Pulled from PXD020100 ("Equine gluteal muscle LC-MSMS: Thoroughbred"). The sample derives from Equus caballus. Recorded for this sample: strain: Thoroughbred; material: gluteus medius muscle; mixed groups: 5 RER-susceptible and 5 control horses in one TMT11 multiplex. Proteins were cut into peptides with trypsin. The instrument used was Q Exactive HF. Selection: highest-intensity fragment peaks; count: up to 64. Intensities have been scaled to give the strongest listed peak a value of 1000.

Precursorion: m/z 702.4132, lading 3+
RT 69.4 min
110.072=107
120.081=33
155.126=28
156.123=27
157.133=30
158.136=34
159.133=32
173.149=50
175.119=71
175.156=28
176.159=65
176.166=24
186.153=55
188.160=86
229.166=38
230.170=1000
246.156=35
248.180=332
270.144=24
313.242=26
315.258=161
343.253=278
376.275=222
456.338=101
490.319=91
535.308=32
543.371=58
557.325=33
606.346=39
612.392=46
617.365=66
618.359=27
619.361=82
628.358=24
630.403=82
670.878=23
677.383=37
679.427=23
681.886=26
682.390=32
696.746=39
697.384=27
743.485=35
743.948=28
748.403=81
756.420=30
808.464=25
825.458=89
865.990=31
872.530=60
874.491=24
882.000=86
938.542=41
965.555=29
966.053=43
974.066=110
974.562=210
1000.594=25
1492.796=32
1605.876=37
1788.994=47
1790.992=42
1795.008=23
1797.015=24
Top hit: (tmt)-IISSIEQK(tmt)EENK(tmt) (confidence 99%)
Modifications: a TMT 6/10/11-plex tag on the N-terminus, a TMT 6/10/11-plex tag on K8 and a TMT 6/10/11-plex tag on K12; Formula: C84[13C]12H164N19[15N]3O29; Calculated monoisotopic mass: 2104.2348 Da; Precursor error: -8.1 ppm; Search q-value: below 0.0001; Precursor neutral mass: 2104.218 Da; Stretches of unproven order: none
Fragment assignments: 376.28 -> y1; 490.32 -> y2; 619.36 -> y3; 748.40 -> y4; 617.37 -> y6^2+; 681.89 -> y7^2+; 825.46 -> y10^2+; 882.00 -> y11^2+; 343.25 -> b1; 456.34 -> b2; 543.37 -> b3; 630.40 -> b4; 743.49 -> b5; 872.53 -> b6; 1000.59 -> b7; 679.43 -> b8^2+; 743.95 -> b9^2+; 808.46 -> b10^2+; 612.39 -> b4-H2O; 315.26 -> a1; 696.75 -> prec-NH3^3+; 230.17 -> cleaved tag; 682.39 -> y7^2+ isotope